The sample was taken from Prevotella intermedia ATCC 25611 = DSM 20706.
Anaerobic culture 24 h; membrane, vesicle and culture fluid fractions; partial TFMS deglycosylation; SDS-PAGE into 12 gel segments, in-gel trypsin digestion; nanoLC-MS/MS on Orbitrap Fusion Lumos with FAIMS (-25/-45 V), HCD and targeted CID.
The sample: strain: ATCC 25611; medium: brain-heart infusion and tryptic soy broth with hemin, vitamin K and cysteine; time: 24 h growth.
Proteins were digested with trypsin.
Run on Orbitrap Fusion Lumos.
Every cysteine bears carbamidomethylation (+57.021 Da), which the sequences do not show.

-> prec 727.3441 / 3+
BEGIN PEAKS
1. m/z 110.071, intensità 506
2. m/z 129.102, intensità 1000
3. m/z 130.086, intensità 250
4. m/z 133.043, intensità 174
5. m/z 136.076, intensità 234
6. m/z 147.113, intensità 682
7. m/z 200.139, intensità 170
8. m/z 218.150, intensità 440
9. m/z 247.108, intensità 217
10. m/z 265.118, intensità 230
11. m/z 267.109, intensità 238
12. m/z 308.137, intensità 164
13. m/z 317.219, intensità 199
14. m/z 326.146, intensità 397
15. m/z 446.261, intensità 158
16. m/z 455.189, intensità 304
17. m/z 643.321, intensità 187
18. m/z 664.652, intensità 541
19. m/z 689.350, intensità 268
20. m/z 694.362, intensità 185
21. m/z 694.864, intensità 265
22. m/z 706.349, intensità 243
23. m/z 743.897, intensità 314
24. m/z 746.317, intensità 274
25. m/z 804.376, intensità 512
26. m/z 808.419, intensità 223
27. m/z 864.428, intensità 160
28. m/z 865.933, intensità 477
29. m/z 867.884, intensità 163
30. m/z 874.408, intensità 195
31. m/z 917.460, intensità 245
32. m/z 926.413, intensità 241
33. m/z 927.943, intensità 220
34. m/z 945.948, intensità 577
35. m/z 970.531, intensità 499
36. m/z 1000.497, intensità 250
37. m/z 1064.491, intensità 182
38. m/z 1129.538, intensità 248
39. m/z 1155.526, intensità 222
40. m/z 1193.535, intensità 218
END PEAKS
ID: TSHEYQKIEM[Oxidation]IDQDEVAK
Match probability: 0.99
Alternative assignments: none
Modified residues: oxidation on M10
Calculated monoisotopic mass: 2179.0103 Da
Cleavages seen: 14 of 17
Measured neutral mass: 2179.010 Da
Order not shown by the fragments: T1-S2, Y5-Q6, Q13-D14
Peak annotations: 147.113 (y1); 218.150 (y2); 317.219 (y3); 446.261 (y4); 689.350 (y6); 804.376 (y7); 917.460 (y8); 1064.491 (y9); 1193.535 (y10); 927.943 (y15 2+); 664.652 (y16 3+); 326.146 (b3); 455.189 (b4); 746.317 (b6); 874.408 (b7); 867.884 (b14 2+); 129.102 (y1-H2O); 130.086 (y1-NH3); 200.139 (y2-H2O); 1000.497 (y9-CH4SO); 1129.538 (y10-CH4SO); 308.137 (b3-H2O); 267.109 (internal HE); 110.071 (imm. H); 136.076 (imm. Y)